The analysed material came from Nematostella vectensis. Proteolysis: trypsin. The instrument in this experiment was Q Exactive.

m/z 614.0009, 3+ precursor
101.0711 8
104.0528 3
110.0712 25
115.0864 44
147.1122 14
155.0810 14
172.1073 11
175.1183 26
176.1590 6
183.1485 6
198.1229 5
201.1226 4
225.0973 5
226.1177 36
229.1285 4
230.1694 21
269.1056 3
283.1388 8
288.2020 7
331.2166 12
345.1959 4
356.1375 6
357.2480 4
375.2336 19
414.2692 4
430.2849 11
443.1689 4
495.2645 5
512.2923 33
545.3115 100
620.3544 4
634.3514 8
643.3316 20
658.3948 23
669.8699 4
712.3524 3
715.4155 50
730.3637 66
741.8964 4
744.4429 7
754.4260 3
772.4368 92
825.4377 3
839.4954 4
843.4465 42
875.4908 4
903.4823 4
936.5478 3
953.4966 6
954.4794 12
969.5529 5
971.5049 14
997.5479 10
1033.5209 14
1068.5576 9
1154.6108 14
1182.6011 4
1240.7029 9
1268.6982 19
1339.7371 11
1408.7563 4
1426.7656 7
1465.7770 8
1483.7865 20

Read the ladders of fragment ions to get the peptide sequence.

Taking the precursor at m/z 614.0009 with its charge of 3+, we get a neutral mass of 1838.981 Da.

Reading from the C-terminal end, the y series starts at water plus a proton (19.018):
y1 175.1183: +156.1005 = R
y2 288.2020: +113.0837 = L/I
y3 375.2336: +87.0316 = S
y4 512.2923: +137.0587 = H
y5 643.3316: +131.0393 = M
y6 730.3637: +87.0321 = S
y7 843.4465: +113.0828 = L/I
y8 971.5049: +128.0584 = Q
y9 1068.5576: +97.0527 = P
y(n) 1182.6011: +114.0435 = possibly N, or G + G
The gap from the last y ion to the whole peptide (MH+) is 657.39, which corresponds to a gap of unknown composition

In the b series, reading runs from the N-terminus and begins at a proton (1.007):
b1 331.2166: +330.2093 = T with the terminal +229.16
b2 430.2849: +99.0683 = V
b3 545.3115: +115.0266 = D
b4 658.3948: +113.0833 = L/I
b5 715.4155: +57.0207 = G
b6 772.4368: +57.0213 = G
b8 997.5479: +225.1111 = a gap that fits P + Q (order open)

Match = [TMT6plex]-TVDIGGPQLSMHSIR, mass (calc.) = 1838.988 Da. Caveat: nothing in these steps tells L from I.

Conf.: 99%
Marked peaks:
101.0711,imm Q
104.0528,imm M
110.0712,imm H
155.0810,int GP
175.1183,y1+
198.1229,int PQ-CO
201.1226,int LS
225.0973,int HS
226.1177,int PQ
230.1694,cleaved tag
269.1056,int MH
283.1388,int GPQ
288.2020,y2+
331.2166,b1+
356.1375,int SMH
375.2336,y3+
430.2849,b2+
443.1689,int SMHS
495.2645,y4-NH3+
512.2923,y4+
545.3115,b3+
643.3316,y5+
658.3948,b4+
712.3524,y6-H2O+
715.4155,b5+
730.3637,y6+
744.4429,a6+
754.4260,b6-H2O+
772.4368,b6+
825.4377,y7-H2O+
843.4465,y7+
953.4966,y8-H2O+
954.4794,y8-NH3+
969.5529,a8+
971.5049,y8+
997.5479,b8+
1068.5576,y9+
1182.6011,y11+